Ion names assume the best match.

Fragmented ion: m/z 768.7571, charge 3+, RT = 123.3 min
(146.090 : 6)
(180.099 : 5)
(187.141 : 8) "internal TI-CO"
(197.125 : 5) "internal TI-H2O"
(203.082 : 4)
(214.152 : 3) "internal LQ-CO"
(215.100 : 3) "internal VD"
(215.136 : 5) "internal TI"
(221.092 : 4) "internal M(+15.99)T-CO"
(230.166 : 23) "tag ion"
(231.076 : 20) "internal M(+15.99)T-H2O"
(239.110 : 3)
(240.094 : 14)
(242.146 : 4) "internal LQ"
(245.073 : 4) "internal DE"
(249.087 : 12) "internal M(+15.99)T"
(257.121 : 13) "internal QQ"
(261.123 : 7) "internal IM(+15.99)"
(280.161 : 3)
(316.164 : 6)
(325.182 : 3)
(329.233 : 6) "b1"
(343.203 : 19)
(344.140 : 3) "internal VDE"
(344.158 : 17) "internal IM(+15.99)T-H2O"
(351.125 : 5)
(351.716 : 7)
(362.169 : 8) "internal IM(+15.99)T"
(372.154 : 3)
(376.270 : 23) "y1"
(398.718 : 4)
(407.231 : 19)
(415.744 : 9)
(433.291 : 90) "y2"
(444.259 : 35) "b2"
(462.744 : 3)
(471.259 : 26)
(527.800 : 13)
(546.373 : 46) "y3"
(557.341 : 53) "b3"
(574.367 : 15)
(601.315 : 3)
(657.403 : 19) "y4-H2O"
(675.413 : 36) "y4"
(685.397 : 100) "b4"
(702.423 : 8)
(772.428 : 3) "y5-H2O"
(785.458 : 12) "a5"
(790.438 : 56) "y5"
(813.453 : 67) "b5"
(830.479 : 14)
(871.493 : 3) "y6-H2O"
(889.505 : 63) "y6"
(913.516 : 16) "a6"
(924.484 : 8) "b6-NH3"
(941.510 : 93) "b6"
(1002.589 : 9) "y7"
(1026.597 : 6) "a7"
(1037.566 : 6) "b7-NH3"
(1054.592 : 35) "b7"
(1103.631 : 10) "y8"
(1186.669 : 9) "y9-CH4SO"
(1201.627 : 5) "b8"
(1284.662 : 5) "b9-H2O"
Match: (+229.16)-VDLQQQIM(+15.99)TIVDELGK(+229.16), almost certain, 99%
Modified residues: a TMT 6/10/11-plex tag on the N-terminus, oxidation on M8 and a TMT 6/10/11-plex tag on K16 | Molecular formula: C95[13C]8H176N22[15N]2O32S | Theoretical neutral mass: 2303.2812 Da | Precursor error: -13.8 ppm | Explained intensity: 83% | Protein: Alpha-tubulin N-acetyltransferase 1 (Atat1, Q8K341) | Residues: 37-52 | Order taken from the database: none

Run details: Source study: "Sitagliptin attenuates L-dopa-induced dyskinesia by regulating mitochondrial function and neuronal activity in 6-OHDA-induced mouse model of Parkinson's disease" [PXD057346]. The sample was obtained from Mus musculus. The sample: run type: fraction series; material: striatum; mixed conditions: vehicle + L-dopa and sitagliptin + L-dopa; fraction: fraction 11. The proteins were cleaved with trypsin. Note that the data were acquired on Orbitrap Exploris 240 with HCD fragmentation.